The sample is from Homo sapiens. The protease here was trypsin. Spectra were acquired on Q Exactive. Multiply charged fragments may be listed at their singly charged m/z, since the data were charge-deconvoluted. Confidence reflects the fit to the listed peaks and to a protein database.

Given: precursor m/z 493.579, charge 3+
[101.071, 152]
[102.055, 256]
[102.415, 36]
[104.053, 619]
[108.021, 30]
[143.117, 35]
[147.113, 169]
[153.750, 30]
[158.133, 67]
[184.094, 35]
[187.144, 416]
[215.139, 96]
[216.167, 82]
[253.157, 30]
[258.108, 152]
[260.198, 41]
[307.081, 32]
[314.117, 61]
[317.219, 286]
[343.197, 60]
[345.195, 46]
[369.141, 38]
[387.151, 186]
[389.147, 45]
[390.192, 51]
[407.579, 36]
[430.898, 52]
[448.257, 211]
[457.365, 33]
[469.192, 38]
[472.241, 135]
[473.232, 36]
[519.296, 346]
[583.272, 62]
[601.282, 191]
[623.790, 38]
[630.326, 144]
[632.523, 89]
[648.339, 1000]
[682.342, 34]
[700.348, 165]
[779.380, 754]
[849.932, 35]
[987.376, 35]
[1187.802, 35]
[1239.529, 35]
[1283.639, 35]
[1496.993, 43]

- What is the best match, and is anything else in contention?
  TLQEEVMEAMGIK
Reliability: very strong
Alternatives: none found

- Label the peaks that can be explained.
  648.339 → y6
779.380 → y7
104.053 → imm. M
187.144 → a2
519.296 → y5
317.219 → y3
102.055 → imm. E
448.257 → y4
601.282 → b5
387.151 → QEE internal
147.113 → y1
700.348 → b6
101.071 → imm. Q
258.108 → QE internal
630.326 → y6-H2O
472.241 → b4
215.139 → b2
583.272 → b5-H2O
343.197 → b3
390.192 → y7++
389.147 → EAMG internal
260.198 → y2
369.141 → QEE-H2O internal
623.790 → y11-H2O++
682.342 → b6-H2O

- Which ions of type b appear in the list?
  b2, b3, b4, b5 and b6.